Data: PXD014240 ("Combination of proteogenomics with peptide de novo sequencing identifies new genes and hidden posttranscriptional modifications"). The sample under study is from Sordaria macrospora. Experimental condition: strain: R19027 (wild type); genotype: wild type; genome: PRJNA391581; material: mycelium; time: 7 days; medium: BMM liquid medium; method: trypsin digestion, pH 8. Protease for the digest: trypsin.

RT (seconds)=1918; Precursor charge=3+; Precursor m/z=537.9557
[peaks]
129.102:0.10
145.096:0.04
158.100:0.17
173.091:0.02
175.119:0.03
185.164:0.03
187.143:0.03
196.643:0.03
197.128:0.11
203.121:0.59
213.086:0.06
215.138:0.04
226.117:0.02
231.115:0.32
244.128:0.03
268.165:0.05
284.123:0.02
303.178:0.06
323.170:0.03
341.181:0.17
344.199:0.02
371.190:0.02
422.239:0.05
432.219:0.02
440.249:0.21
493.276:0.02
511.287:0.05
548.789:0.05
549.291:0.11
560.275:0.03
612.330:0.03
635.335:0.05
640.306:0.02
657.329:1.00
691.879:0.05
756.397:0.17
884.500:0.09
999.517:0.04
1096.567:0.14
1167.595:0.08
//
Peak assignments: y1 (175.119); y3 (303.178); y4 (432.219); y5 (560.275); y6 (657.329); y7 (756.397); y9 (999.517); y10 (1096.567); y10(2+) (548.789); b2 (231.115); b3 (344.199); y6-NH3 (640.306); a2 (203.121); internal TA-CO (145.096); internal TA (173.091); internal IT-CO (187.143); internal VP (197.128); internal PD (213.086); internal IT (215.138); internal PQ (226.117); internal DK (244.128); internal APD (284.123); internal PDK (341.181); internal PDKV (440.249)
Leading candidate: MVITAPDKVPQEGAR
Estimated probability: 99%
Precursor mass error: +0.2 ppm
Share of listed intensity explained: 77%
Bonds covered: 10 of 14
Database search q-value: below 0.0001
Source protein: Multicopper oxidase (SMACR_03042, A0A8S8ZTW7)
Protein's organism: Sordaria macrospora
Precursor neutral mass: 1610.845 Da